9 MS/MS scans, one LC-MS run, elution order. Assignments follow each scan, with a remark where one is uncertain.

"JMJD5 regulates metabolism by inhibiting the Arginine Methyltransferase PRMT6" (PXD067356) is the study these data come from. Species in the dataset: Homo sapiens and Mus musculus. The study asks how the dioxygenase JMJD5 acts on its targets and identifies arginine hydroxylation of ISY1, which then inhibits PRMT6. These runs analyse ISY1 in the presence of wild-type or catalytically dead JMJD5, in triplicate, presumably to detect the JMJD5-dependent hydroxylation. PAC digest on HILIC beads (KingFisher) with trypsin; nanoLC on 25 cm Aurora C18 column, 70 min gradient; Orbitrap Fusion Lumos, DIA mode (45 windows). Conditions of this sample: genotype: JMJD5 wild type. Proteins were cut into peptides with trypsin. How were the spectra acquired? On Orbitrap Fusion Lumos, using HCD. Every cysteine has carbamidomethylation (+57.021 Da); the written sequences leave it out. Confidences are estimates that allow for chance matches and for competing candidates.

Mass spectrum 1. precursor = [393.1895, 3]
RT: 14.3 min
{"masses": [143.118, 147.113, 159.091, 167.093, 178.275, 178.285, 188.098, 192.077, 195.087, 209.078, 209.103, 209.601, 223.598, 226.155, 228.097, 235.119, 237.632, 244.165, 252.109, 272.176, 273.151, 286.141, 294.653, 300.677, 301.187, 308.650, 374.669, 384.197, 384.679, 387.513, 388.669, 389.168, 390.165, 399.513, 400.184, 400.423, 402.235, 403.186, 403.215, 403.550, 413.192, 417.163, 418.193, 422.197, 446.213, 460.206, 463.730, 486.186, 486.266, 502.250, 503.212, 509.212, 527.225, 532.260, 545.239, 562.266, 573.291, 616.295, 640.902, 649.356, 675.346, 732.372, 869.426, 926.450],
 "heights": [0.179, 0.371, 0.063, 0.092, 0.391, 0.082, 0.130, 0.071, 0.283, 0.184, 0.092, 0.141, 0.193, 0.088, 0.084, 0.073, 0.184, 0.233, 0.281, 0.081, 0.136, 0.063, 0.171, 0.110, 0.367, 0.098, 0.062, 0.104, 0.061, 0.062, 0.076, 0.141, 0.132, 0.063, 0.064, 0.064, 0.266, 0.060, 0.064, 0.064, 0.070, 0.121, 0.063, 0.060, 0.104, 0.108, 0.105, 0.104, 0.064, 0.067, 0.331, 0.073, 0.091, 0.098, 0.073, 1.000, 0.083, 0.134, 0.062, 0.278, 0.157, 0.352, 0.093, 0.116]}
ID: [+43.0058]-AHGHGICTGPK 85%
Chemical formula: C48H76N18O15S
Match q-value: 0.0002
Stretches of unproven order: none
Ion assignments:
147.113 → y1
167.093 → int. HG-CO
195.087 → int. HG
223.598 → b4²⁺
226.155 → y2-H2O
244.165 → y2
252.109 → b2
301.187 → y3
308.650 → b6²⁺
387.513 → precursor-NH3³⁺
388.669 → b7²⁺
389.168 → int. HGHG
402.235 → y4
463.730 → y9²⁺
503.212 → b5
532.260 → y10²⁺
545.239 → y5-NH3
562.266 → y5
616.295 → b6
675.346 → y6
732.372 → y7
869.426 → y8
926.450 → y9

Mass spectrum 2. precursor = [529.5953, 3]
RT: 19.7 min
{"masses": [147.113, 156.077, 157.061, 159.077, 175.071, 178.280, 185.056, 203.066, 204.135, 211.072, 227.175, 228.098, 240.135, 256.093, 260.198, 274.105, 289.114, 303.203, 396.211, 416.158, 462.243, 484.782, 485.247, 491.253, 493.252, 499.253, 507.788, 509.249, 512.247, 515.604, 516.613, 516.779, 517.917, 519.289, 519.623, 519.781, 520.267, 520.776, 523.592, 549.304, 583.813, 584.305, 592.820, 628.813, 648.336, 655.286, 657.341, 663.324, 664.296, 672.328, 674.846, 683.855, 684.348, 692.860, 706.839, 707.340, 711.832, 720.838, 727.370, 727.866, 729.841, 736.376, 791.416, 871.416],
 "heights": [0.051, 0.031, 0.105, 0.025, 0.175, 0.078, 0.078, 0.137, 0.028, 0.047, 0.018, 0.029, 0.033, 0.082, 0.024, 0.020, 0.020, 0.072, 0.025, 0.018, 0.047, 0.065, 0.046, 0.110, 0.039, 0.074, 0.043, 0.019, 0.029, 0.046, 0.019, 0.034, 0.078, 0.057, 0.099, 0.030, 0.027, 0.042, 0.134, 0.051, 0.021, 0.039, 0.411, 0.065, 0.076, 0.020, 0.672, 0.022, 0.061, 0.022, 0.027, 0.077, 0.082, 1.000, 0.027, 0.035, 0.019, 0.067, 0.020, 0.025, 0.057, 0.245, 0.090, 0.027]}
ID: N[+0.9840]SAESEGMRRAHIK 99%
Chemical formula: C63H107N23O23S
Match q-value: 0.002
Stretches of unproven order: G7-H12
Ion assignments:
147.113 → y1
159.077 → int. SA
175.071 → a2
185.056 → b2-H2O
203.066 → b2
256.093 → b3-H2O
260.198 → y2
274.105 → b3
462.243 → y12³⁺
484.782 → y8²⁺
491.253 → y13³⁺
523.592 → precursor-H2O³⁺
549.304 → y9²⁺
583.813 → y10-H2O²⁺
584.305 → y10-NH3²⁺
592.820 → y10²⁺
648.336 → y11-H2O²⁺
655.286 → b12-H2O²⁺
657.341 → y11²⁺
664.296 → b12²⁺
683.855 → y12-H2O²⁺
684.348 → y12-NH3²⁺
692.860 → y12²⁺
711.832 → b13-H2O²⁺
720.838 → b13²⁺
727.370 → y13-H2O²⁺
727.866 → y13-NH3²⁺
736.376 → y13²⁺

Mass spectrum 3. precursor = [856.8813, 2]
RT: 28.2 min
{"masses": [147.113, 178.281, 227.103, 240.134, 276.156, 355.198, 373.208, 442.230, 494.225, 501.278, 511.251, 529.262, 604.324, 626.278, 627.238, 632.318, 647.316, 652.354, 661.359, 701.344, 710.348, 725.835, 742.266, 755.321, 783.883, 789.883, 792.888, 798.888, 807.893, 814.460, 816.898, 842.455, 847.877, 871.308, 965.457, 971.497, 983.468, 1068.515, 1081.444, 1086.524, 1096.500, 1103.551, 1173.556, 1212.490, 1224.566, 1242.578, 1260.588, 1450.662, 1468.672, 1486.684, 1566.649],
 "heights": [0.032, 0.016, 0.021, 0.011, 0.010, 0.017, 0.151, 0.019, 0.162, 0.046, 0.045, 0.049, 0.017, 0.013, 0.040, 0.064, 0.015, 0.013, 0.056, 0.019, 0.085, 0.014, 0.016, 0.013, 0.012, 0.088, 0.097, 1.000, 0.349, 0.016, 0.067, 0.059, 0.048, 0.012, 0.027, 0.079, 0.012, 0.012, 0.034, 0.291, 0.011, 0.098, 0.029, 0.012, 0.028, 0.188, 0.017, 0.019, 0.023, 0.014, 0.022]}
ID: GSISRMPIEDSS[+79.9663]PEK 99%
Chemical formula: C67H114N19O29PS
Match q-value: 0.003
Stretches of unproven order: G1-R5, P7-I8
Ion assignments:
147.113 → y1
227.103 → int. PE
240.134 → b3-H2O
276.156 → y2
355.198 → y3-H2O
373.208 → y3
442.230 → y4-H3PO4
501.278 → b5
529.262 → y5-H3PO4
604.324 → a6
627.238 → y5
632.318 → b6
742.266 → y6
807.893 → precursor-H3PO4²⁺
814.460 → a8
842.455 → b8
847.877 → precursor-H2O²⁺
871.308 → y7
971.497 → b9
983.468 → y9-H3PO4
1068.515 → b10-H2O
1081.444 → y9
1086.524 → b10
1173.556 → b11
1212.490 → y10
1242.578 → b12-H3PO4
1468.672 → b14-H3PO4
1566.649 → b14

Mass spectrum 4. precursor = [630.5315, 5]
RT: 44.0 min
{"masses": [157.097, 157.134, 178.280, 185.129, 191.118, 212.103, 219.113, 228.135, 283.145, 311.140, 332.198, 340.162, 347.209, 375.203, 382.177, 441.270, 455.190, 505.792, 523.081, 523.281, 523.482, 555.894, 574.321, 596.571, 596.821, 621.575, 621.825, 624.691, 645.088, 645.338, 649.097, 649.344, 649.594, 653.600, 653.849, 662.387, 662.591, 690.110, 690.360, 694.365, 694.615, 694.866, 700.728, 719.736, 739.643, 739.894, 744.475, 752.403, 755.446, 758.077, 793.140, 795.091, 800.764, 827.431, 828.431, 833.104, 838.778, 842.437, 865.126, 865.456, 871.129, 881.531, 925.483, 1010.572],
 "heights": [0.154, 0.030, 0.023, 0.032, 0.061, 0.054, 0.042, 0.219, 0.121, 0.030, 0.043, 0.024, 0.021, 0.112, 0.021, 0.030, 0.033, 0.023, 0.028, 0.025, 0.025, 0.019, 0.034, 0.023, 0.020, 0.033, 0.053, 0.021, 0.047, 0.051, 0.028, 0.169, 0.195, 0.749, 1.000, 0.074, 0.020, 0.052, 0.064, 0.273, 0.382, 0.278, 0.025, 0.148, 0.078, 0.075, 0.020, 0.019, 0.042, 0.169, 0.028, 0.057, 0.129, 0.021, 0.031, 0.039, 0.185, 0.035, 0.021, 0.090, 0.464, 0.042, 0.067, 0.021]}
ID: [+43.0058]-LAFYPNQDGDILRDQVLHEHIQRLSK 80%
Ion assignments:
157.097 → b1
228.135 → b2
340.162 → int. PNQ
347.209 → a3
375.203 → b3
382.177 → int. AFY
441.270 → y7²⁺
455.190 → int. PNQD
505.792 → y8²⁺
574.321 → y9²⁺
624.691 → y15³⁺
662.387 → y16³⁺
700.728 → y17³⁺
719.736 → y18³⁺
744.475 → y6
758.077 → y19³⁺
800.764 → y20³⁺
838.778 → y21³⁺
871.129 → y22³⁺
881.531 → y7
925.483 → y23³⁺
1010.572 → y8

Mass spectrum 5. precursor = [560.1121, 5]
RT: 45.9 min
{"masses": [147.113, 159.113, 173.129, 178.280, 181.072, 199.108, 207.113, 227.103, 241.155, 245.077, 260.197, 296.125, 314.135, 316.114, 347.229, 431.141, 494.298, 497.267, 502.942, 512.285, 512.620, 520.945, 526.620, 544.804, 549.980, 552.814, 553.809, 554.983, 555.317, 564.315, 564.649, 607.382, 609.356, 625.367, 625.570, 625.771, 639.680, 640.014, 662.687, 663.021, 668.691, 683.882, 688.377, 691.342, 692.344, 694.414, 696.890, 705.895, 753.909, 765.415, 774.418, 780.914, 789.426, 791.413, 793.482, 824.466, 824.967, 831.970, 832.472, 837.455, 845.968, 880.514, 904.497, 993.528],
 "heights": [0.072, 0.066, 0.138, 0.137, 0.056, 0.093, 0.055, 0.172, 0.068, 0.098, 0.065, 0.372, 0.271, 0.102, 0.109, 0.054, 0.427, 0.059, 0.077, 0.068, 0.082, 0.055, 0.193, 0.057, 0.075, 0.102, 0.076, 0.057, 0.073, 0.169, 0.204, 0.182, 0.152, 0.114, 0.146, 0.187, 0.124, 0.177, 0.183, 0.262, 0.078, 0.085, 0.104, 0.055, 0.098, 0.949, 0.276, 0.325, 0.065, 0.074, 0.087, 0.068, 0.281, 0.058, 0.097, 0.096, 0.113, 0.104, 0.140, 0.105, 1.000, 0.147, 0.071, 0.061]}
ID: [+43.0058]-HVYFRSLGPRIHALPESVSIFSLK 80%
Ion assignments:
147.113 → y1
181.072 → b1
199.108 → int. PE-CO
227.103 → int. PE
260.197 → y2
296.125 → int. PES-H2O
314.135 → int. PES
347.229 → y3
494.298 → y4
502.942 → b12³⁺
526.620 → b13³⁺
544.804 → y10-H2O²⁺
553.809 → y10²⁺
564.315 → b14³⁺
564.649 → b14³⁺ isotope
607.382 → y5
639.680 → b16³⁺
640.014 → b16³⁺ isotope
668.691 → b17³⁺
694.414 → y6
753.909 → b12²⁺
780.914 → b13-NH3²⁺
789.426 → b13²⁺
793.482 → y7
837.455 → b14-NH3²⁺
845.968 → b14²⁺
880.514 → y8
993.528 → b17-H2O²⁺

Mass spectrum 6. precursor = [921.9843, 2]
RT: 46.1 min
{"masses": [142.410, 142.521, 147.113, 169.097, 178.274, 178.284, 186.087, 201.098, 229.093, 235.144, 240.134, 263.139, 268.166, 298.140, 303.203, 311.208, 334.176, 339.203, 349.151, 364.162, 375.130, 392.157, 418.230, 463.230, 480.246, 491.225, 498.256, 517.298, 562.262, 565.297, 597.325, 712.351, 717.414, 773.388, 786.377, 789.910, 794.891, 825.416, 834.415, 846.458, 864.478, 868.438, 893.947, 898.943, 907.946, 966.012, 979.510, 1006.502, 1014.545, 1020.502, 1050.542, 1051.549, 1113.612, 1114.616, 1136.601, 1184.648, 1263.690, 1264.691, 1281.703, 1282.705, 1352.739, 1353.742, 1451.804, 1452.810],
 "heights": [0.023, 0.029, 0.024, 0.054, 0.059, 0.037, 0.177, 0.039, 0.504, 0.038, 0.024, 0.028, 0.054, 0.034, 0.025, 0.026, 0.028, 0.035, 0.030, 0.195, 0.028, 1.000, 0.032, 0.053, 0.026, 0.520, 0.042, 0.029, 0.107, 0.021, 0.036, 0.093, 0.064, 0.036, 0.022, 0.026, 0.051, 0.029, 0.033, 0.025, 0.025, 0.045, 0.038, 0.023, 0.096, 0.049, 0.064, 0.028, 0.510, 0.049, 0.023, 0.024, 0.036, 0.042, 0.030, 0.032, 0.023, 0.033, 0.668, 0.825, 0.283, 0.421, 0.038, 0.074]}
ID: [+43.0058]-GQYVAPAVPAESLVDGVK 90%
Chemical formula: C82H131N21O27
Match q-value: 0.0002
Stretches of unproven order: G1-Q2, P9-A10, S12-L13, G16-V17
Ion assignments:
147.113 → y1
169.097 → int. AP
201.098 → a2
229.093 → b2
235.144 → int. YV-CO
240.134 → int. APA
263.139 → int. YV
268.166 → int. VAP
298.140 → int. PAE
303.203 → y3
334.176 → int. YVA
339.203 → int. VAPA
364.162 → a3
375.130 → b3-NH3
392.157 → b3
418.230 → y4
463.230 → a4
491.225 → b4
498.256 → int. PAESL
517.298 → y5
562.262 → b5
565.297 → int. PAVPAE
597.325 → int. PAESLV
717.414 → y7
846.458 → y8
1014.545 → y10
1113.612 → y11
1114.616 → y11 isotope
1184.648 → y12
1263.690 → y13-H2O
1264.691 → y13-H2O isotope
1281.703 → y13
1282.705 → y13 isotope
1352.739 → y14
1353.742 → y14 isotope
1451.804 → y15

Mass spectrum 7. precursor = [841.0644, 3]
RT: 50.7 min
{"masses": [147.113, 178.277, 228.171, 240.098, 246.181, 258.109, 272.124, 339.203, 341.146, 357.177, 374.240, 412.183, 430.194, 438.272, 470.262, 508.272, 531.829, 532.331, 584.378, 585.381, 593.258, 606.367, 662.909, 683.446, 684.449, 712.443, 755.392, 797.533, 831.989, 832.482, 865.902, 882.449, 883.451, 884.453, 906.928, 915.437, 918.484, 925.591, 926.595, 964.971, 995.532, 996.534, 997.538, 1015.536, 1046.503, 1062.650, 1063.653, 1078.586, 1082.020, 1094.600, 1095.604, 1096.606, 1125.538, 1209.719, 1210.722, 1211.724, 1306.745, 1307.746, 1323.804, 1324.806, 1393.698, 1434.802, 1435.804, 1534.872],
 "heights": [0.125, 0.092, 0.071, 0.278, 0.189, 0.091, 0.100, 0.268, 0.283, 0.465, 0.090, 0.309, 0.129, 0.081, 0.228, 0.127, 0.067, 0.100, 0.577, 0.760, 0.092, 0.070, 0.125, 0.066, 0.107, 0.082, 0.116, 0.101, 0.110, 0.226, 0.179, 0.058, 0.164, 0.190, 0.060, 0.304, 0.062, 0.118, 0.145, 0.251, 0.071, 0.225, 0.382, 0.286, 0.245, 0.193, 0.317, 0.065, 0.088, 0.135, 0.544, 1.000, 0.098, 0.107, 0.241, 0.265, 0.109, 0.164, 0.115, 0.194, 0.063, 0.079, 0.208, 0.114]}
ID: [+43.0058]-DLSAYVVNNADDMDRIMTLGHK 25%
Ion assignments:
147.113 → y1
272.124 → b2
341.146 → b3-H2O
412.183 → b4-H2O
430.194 → b4
593.258 → b5
865.902 → y15²⁺
906.928 → y16-NH3²⁺
915.437 → y16²⁺
964.971 → y17²⁺
1046.503 → y18²⁺
1082.020 → y19²⁺
1125.538 → y20²⁺

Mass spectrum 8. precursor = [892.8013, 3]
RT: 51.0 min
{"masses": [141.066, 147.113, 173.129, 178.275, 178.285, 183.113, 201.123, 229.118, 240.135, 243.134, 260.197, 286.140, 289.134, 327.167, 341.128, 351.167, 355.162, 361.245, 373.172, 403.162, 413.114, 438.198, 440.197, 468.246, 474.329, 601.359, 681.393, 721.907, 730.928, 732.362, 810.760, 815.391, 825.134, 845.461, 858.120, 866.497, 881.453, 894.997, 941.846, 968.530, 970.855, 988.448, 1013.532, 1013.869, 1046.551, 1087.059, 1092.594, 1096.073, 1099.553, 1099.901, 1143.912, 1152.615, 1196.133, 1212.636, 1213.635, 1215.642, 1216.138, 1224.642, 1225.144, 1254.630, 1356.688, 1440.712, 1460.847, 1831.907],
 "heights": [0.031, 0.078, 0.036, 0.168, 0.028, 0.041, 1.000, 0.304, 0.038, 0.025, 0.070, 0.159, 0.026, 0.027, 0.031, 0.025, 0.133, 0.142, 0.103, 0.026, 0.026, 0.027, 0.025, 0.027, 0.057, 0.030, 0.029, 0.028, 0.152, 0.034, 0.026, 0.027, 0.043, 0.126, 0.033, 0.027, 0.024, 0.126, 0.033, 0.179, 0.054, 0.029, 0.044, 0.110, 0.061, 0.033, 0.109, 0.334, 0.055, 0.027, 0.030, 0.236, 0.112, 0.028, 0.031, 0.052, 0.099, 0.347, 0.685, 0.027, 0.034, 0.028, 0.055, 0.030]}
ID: DLGSLN[-17.0265]GTFVNDVRIPEQTYITLK 70%
Ion assignments:
147.113 → y1
201.123 → a2
229.118 → b2
260.197 → y2
286.140 → b3
355.162 → b4-H2O
361.245 → y3
373.172 → b4
403.162 → int. N[-17.0265]GTF
468.246 → b5-H2O
474.329 → y4
681.393 → y11²⁺
730.928 → y12²⁺
845.461 → y14²⁺
866.497 → y7
894.997 → y15²⁺
968.530 → y16²⁺
1087.059 → y19-H2O²⁺
1092.594 → y9
1096.073 → y19²⁺
1152.615 → y20²⁺
1196.133 → y21²⁺
1215.642 → y22-H2O²⁺
1216.138 → y22-NH3²⁺
1224.642 → y22²⁺
1225.144 → y22²⁺ isotope
1460.847 → y12

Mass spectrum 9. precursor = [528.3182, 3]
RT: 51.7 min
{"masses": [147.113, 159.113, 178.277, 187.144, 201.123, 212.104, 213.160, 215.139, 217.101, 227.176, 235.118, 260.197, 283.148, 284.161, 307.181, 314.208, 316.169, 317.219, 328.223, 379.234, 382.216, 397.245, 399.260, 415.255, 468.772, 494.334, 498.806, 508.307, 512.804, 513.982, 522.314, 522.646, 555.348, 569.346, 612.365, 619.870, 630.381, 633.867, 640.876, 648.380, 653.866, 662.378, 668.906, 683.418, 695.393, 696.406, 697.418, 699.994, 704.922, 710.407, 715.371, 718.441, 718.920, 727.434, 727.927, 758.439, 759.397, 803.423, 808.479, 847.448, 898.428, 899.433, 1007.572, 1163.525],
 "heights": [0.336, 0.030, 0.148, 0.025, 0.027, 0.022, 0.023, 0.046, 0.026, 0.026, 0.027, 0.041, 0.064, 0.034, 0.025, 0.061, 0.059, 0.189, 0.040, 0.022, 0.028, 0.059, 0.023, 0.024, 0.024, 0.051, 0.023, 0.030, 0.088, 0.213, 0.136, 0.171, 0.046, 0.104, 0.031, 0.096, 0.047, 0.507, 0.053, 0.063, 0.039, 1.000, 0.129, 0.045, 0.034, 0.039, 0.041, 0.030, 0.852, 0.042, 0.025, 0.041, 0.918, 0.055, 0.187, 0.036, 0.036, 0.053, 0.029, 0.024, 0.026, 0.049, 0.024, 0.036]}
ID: [+43.0058]-SVARRVLQALEGLK 85%
Chemical formula: C68H123N23O20
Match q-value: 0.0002
Stretches of unproven order: S1-R5, V6-L7
Ion assignments:
147.113 → y1
159.113 → y3²⁺
212.104 → b2-H2O
213.160 → int. VL
260.197 → y2
307.181 → b5²⁺
317.219 → y3
468.772 → b8-NH3²⁺
512.804 → b9²⁺
522.314 → precursor-H2O³⁺
522.646 → precursor-NH3³⁺
569.346 → b10²⁺
612.365 → y6-H2O
630.381 → y6
633.867 → b11²⁺
653.866 → b12-NH3²⁺
662.378 → b12²⁺
668.906 → y12-NH3²⁺
695.393 → b6-NH3
710.407 → b13-NH3²⁺
718.441 → y13-NH3²⁺
718.920 → b13²⁺
758.439 → y7
808.479 → b7-NH3
1007.572 → b9-NH3